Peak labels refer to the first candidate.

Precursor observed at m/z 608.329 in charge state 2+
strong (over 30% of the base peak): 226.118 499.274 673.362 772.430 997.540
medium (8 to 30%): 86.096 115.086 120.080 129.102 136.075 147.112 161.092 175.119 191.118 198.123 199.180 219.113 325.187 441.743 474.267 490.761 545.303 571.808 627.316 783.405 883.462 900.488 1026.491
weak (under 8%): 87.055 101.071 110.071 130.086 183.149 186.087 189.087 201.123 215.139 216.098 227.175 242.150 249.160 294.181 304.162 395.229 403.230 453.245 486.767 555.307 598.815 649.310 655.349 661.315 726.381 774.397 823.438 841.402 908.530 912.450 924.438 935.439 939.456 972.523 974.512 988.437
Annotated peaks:
m/z 175.119: y_1
m/z 304.162: y_2
m/z 403.230: y_3
m/z 474.267: y_4
m/z 545.303: y_5
m/z 673.362: y_6
m/z 772.430: y_7
m/z 900.488: y_8
m/z 997.540: y_9
m/z 499.274: y_9(2+)
m/z 219.113: b_2
m/z 655.349: y_6-H2O
m/z 883.462: y_8-NH3
m/z 441.743: y_8-H2O(2+)
m/z 490.761: y_9-NH3(2+)
m/z 191.118: a_2
m/z 198.123: int. PQ-CO
m/z 226.118: int. PQ
m/z 242.150: int. AAV
m/z 325.187: int. PQV
m/z 453.245: int. PQVQ
m/z 101.071: Imm-Q
m/z 120.080: Imm-F
What it could be:
  FAPQVQAAVER | 0.99
Mods: none
Molecular formula: C54H86N16O16
Bond coverage: 9 of 10
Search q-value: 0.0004
Neutral mass: 1214.643 Da
Residues whose order the peaks leave open: F1-A2
Probable second peptide in the scan: TSNEGVTMTFK, 2+, precursor 607.79. Ions: y_1 147.112, b_2 189.087, y_2 294.181, y_3 395.229, y_5 627.316, y_6 726.381, y_7 783.405, y_8 912.450, y_9 1026.491

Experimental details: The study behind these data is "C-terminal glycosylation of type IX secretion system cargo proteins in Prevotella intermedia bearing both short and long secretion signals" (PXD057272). Origin (species): Prevotella intermedia ATCC 25611 = DSM 20706. Sample conditions: strain: ATCC 25611; medium: brain-heart infusion and tryptic soy broth with hemin, vitamin K and cysteine; time: 24 h growth. Proteins were subjected to digestion with trypsin. These spectra were measured on Orbitrap Fusion Lumos.